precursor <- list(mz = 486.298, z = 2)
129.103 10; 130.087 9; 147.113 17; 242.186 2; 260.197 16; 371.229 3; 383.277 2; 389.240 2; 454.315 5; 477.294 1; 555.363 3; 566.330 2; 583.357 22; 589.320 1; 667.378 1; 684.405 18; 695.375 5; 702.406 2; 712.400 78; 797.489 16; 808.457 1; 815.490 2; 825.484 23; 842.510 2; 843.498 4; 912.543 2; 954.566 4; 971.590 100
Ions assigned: y1 +K 147.113, y2 +L 260.197, y3 +E 389.240, y5 +AE 589.320, y6 +I 702.406, y7 +I 815.490, b3 +RII 383.277, b4 +A 454.315, b5 +E 583.357, b6 +E 712.400, b7 +L 825.484, y1-H2O 129.103, y1-NH3 130.087, y2-H2O 242.186, y3-H2O 371.229, b5-NH3 566.330, b6-NH3 695.375, b7-NH3 808.457, a5 555.363, a6 684.405, a7 797.489, parent-H2O++ 477.294, parent 971.590
Top hit: RIIAEELK
Reliability: 0.99
Chemical formula: C43H78N12O13; Calculated mass: 970.5811 Da; Bonds covered: 7 of 7; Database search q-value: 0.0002; Precursor neutral mass: 970.581 Da; Order taken from the database: none

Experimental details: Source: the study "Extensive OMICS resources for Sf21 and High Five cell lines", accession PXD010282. The study's record names Spodoptera frugiperda and Trichoplusia ni. Proteogenomic resource study building genome assemblies and gene predictions for the insect cell lines Sf21 (Spodoptera frugiperda) and High Five (Trichoplusia ni). Deep proteomes of each cell line were acquired to validate predicted genes; there is no experimental treatment. Digest: trypsin. Charge deconvolution was applied to those fragments whose charge was readable.